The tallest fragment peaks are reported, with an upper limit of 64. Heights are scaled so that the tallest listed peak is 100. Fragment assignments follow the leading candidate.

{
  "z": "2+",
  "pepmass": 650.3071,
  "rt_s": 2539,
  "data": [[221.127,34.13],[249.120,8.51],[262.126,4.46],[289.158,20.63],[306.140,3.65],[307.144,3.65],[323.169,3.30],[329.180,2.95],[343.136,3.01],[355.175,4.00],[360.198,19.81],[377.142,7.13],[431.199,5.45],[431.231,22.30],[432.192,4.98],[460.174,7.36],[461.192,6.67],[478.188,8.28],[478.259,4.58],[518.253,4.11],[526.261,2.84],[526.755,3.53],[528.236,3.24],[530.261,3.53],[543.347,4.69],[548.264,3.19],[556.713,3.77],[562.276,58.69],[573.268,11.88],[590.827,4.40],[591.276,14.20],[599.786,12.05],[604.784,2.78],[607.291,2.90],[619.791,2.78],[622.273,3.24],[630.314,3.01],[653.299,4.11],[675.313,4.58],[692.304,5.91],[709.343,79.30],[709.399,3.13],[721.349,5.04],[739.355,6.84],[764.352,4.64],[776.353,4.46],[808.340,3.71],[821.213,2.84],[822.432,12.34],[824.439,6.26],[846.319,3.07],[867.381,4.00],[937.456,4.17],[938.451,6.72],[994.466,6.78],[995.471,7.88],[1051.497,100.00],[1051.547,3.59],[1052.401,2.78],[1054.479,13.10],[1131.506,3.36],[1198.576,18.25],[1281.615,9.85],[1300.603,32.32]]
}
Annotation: 289.158: y3, 360.198: y4, 431.231: y5, 562.276: y6, 709.343: y7, 355.175: y7²⁺, 822.432: y8, 937.456: y9, 994.466: y10, 1051.497: y11, 526.261: y11²⁺, 1198.576: y12, 599.786: y12²⁺, 249.120: b2, 306.140: b3, 478.188: b5, 591.276: b6, 460.174: b5-H2O, 573.268: b6-H2O, 221.127: a2, 377.142: internal-FGGD, 995.471: y10 13C
Top candidate: TFGGDLFMAAGGR
Confidence: very high, 99%
Modified residues: none | Calculated monoisotopic mass: 1298.6078 Da | Intensity explained: 68% | Protein's organism: Caulobacter vibrioides | Measured neutral mass: 1298.600 Da

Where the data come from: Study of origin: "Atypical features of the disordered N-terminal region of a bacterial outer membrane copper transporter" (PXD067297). The biological material was derived from Caulobacter vibrioides NA1000. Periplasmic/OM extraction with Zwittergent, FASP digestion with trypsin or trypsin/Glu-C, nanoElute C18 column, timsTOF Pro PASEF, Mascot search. Digestion enzyme: trypsin. Spectrometer: timsTOF Pro.